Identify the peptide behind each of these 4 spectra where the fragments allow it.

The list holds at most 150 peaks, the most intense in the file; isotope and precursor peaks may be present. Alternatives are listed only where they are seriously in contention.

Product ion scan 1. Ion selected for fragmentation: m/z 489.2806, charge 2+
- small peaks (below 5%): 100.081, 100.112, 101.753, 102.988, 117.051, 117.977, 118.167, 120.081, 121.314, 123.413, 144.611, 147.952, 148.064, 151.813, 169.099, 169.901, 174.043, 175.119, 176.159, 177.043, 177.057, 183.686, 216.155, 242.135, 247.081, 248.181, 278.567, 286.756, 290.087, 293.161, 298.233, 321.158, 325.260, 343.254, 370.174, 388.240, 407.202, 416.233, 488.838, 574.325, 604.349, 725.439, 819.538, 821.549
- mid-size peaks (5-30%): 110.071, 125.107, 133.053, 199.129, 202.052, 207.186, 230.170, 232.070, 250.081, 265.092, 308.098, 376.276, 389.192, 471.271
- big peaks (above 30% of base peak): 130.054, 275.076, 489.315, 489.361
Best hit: none found

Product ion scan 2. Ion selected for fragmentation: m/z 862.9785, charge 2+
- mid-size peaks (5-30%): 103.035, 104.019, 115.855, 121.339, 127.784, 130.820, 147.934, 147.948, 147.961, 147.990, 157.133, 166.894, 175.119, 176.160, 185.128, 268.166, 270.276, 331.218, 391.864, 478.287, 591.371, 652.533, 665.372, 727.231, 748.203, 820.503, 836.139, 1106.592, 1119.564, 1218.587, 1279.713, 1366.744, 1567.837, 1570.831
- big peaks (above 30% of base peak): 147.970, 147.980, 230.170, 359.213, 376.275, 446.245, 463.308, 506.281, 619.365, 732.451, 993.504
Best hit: (tmt)-EFILAQESDSK(tmt) [90%]
Interpreted peaks: internal LA-CO 157.133, internal LA 185.128, tag ion 230.170, a1 331.218, b1 359.213, y1 376.275, y2 463.308, a2 478.287, b2 506.281, a3 591.371, b3 619.365, y4 665.372, b4 732.451, y7 993.504, y8 1106.592, y10 1366.744

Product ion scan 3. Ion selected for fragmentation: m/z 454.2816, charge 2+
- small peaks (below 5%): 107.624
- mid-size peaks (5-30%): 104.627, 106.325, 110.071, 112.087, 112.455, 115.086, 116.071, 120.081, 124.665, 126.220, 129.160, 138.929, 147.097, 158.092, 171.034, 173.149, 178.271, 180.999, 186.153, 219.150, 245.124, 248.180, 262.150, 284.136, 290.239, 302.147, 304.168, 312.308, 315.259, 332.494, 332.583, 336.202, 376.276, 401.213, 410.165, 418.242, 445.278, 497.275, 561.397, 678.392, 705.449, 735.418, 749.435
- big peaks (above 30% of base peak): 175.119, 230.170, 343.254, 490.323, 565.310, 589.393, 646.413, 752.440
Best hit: unknown

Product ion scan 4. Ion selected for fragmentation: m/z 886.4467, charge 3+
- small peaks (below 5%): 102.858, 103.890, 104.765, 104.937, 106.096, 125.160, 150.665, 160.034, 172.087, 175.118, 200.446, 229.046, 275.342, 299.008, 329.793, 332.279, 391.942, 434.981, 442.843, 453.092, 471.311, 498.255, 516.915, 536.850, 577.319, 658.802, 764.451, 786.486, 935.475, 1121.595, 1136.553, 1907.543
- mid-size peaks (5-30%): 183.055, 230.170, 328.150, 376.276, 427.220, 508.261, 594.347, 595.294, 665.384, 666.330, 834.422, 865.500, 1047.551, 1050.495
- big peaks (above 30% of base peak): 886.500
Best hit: no reliable match

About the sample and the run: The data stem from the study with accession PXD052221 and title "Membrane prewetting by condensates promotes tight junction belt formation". The sample was prepared from Canis lupus familiaris. Proteins were cut into peptides with trypsin. The measurements were made on Orbitrap Fusion Lumos.